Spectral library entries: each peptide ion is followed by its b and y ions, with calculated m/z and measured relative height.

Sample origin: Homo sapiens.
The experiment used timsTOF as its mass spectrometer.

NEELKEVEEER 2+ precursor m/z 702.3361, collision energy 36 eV
244.0928, 461 (b2)
304.1616, 225 (y2)
373.1354, 999 (b3)
433.2041, 88 (y3)
486.2195, 612 (b4)
562.2467, 781 (y4)
614.3144, 208 (b5)
661.3151, 348 (y5)
743.3570, 324 (b6)
790.3577, 999 (y6)
842.4254, 253 (b7)
918.4527, 718 (y7)
971.4680, 320 (b8)
1031.5367, 362 (y8)
1100.5106, 411 (b9)
1160.5793, 49 (y9)
1229.5532, 109 (b10)
1289.6219, 222 (y10)

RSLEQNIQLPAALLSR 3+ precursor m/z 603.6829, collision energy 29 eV
262.1510, 308 (y2)
364.2267, 999 (y7++)
364.6879, 628 (b6++)
421.2299, 540 (b7++)
486.2671, 364 (b4)
488.3191, 207 (y4)
541.8013, 603 (b9++)
559.3562, 565 (y5)
614.3256, 616 (b5)
630.3933, 276 (y6)
727.4461, 886 (y7)
728.3686, 446 (b6)
840.5302, 371 (y8)
841.4526, 320 (b7)
968.5887, 408 (y9)
969.5112, 245 (b8)

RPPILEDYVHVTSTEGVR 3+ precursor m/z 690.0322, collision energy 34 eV
331.2088, 203 (y3)
351.2139, 56 (b3)
411.2294, 355 (b7++)
460.2514, 345 (y4)
464.2980, 223 (b4)
492.7611, 416 (b8++)
493.2567, 690 (y9++)
542.7909, 61 (y10++)
561.2991, 385 (y5)
577.3820, 396 (b5)
610.8248, 969 (b10++)
624.3226, 355 (y11++)
648.3311, 46 (y6)
660.3589, 299 (b11++)
681.8361, 431 (y12++)
706.4246, 122 (b6)
710.8828, 538 (b12++)
749.3788, 999 (y7)
821.4516, 279 (b7)
848.4472, 472 (y8)
859.4414, 461 (y15++)
869.4440, 243 (b15++)
897.9547, 294 (b16++)
947.4889, 299 (b17++)
984.5149, 243 (b8)
985.5062, 223 (y9)
1083.5834, 679 (b9)
1084.5746, 360 (y10)

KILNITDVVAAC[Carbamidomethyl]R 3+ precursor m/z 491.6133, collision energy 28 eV
355.2704, 769 (b3)
399.7396, 999 (b7++)
406.1867, 738 (y3)
469.3133, 571 (b4)
477.2238, 587 (y4)
576.2922, 864 (y5)
582.3973, 380 (b5)
790.3876, 626 (y7)
798.4720, 420 (b7)
897.5404, 71 (b8)